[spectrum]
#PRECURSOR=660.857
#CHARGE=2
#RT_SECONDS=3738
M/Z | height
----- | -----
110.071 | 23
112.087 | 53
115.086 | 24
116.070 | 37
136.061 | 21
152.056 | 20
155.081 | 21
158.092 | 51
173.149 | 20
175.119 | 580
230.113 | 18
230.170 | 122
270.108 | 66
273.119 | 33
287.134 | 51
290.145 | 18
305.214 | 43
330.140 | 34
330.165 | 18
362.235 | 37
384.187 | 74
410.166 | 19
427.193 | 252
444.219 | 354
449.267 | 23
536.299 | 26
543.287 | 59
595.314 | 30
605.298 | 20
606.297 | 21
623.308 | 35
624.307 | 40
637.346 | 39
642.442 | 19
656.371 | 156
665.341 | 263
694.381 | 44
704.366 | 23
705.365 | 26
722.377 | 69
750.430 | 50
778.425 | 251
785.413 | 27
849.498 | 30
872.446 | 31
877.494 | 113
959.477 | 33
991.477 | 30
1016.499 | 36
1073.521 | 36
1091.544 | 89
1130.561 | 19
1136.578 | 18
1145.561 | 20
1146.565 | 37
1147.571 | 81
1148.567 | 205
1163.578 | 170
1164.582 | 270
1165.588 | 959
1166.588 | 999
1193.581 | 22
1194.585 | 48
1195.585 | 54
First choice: (+304.21)-GSSELVPGDR, probability 0.99
Chemical formula: C49[13C]7H94N14[15N]2O20 | Intensity explained: 41% | Bonds covered: 8 of 9 | Protein: Titin (TTN, Q8WZ42) | Neutral mass: 1319.699 Da | Order taken from the database: P7-G8
Peak labels:
  112.087 imm R-NH3
  158.092 y_1-NH3
  175.119 y_1
  270.108 int PGD
  273.119 y_2-NH3
  290.145 y_2
  305.214 whole tag
  330.140 y_3-NH3
  330.165 int SEL
  362.235 b_1
  427.193 y_4-NH3
  444.219 y_4
  449.267 b_2
  536.299 b_3
  543.287 y_5
  637.346 a_4
  656.371 y_6
  665.341 b_4
  750.430 a_5
  778.425 b_5
  785.413 y_7
  849.498 a_6
  872.446 y_8
  877.494 b_6
  959.477 y_9

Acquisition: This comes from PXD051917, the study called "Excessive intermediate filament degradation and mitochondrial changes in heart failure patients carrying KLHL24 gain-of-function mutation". The sample under study is from Homo sapiens. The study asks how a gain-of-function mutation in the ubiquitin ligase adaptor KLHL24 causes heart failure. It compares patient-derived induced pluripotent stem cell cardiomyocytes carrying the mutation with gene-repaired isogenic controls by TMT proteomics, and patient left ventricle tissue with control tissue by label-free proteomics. Enzymatic digestion was performed using trypsin. Run on Orbitrap Exploris 480, fragmented with HCD.